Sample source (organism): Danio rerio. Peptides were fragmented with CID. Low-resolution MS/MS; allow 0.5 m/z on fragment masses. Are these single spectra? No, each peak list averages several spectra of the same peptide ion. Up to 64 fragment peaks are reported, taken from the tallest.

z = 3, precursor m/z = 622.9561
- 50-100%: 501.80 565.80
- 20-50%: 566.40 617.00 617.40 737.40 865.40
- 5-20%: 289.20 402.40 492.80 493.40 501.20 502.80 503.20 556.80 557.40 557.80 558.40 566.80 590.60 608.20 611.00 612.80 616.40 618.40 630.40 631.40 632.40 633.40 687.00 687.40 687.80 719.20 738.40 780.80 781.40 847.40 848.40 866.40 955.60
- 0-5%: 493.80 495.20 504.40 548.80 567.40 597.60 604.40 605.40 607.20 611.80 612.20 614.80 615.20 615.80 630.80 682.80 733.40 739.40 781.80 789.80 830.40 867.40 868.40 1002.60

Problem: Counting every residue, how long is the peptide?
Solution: 15 residues long.

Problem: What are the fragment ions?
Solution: 289.20 [y2], 503.20 [y4], 632.40 [y5], 1002.60 [y8], 501.80 [y8 2+], 565.80 [y9 2+], 630.40 [y10 2+], 687.00 [y11 2+], 495.20 [b4], 608.20 [b5], 737.40 [b6], 865.40 [b7], 492.80 [y8-H2O 2+], 556.80 [y9-H2O 2+], 719.20 [b6-H2O], 617.00 [p-H2O 3+], 504.40 [y4 isotope], 738.40 [b6 isotope], 866.40 [b7 isotope]

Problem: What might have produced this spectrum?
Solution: {"TDDYLEQPC(cam)LETINR": 0.99}

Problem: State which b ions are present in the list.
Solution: b4, b5, b6 and b7.

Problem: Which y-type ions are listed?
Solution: y2, y4, y5, y8, y9, y10 and y11.

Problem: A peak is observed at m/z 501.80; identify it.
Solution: That peak, m/z 501.80, is y8 2+: the last 8 residues (PCLETINR), charge 2+.